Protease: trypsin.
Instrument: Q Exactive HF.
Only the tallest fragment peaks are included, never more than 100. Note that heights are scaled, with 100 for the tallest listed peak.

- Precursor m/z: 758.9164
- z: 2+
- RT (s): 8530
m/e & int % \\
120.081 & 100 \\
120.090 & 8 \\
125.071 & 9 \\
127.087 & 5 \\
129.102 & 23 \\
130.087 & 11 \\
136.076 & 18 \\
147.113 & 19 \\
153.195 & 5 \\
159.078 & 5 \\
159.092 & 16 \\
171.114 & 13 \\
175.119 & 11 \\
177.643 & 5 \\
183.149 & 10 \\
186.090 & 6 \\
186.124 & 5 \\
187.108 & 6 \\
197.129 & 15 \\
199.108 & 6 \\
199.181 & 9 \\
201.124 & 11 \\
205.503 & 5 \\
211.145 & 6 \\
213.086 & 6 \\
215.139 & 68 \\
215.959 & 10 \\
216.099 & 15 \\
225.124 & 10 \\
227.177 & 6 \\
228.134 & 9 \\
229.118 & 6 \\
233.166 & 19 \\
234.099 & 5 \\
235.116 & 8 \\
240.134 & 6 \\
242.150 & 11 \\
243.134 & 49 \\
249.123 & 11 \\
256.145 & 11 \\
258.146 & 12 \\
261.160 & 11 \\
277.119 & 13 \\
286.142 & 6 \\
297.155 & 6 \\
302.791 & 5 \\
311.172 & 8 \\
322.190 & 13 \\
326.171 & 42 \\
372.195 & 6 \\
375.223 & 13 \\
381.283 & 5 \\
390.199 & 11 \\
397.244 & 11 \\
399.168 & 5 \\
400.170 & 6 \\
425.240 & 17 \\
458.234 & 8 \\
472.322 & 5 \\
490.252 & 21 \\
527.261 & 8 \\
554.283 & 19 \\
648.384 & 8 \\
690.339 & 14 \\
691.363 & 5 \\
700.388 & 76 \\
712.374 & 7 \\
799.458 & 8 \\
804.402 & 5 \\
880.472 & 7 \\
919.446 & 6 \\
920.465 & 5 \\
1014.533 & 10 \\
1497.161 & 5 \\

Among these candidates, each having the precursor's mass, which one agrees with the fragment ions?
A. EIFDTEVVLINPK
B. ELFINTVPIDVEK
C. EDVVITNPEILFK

B, i.e. ELFINTVPIDVEK. The matched b and y ions number 3 for A, 8 for B and 1 for C.

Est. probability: 0.99
Labelled peaks: 120.08 is immonium F, 129.10 is y1-H2O, 130.09 is y1-NH3, 147.11 is y1, 183.15 is internal PI-CO, 197.13 is internal VP, 201.12 is internal TV, 211.15 is internal PI, 215.14 is a2, 216.10 is internal NT, 225.12 is b2-H2O, 228.13 is internal IN, 229.12 is internal ID, 233.17 is internal LF-CO, 243.13 is b2, 258.15 is y2-H2O, 261.16 is internal LF, 326.17 is internal PID, 372.20 is b3-H2O, 375.22 is y3, 390.20 is b3, 425.24 is internal VPID, 490.25 is y4, 554.28 is internal PIDVE, 700.39 is y6, 799.46 is y7, 1014.53 is y9